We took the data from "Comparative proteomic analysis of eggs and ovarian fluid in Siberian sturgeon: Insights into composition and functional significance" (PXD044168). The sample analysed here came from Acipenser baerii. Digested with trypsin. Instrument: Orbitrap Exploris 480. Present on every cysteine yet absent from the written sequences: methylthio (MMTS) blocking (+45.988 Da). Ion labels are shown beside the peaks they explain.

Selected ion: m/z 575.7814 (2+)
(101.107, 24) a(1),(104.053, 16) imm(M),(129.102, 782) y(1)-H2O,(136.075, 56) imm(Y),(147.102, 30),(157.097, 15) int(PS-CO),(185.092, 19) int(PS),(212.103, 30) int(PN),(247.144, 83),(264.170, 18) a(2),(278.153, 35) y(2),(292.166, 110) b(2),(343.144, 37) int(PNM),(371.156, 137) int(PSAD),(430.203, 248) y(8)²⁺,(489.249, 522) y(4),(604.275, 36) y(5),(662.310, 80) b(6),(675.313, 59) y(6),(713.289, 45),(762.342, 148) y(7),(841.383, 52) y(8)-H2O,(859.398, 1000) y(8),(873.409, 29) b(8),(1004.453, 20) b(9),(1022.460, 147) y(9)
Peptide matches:
#1 KYPSADPNMK, 0.99
PTMs: none
Intensity explained: 96%
Bonds covered: 8 of 9
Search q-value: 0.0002
Observed mass: 1149.548 Da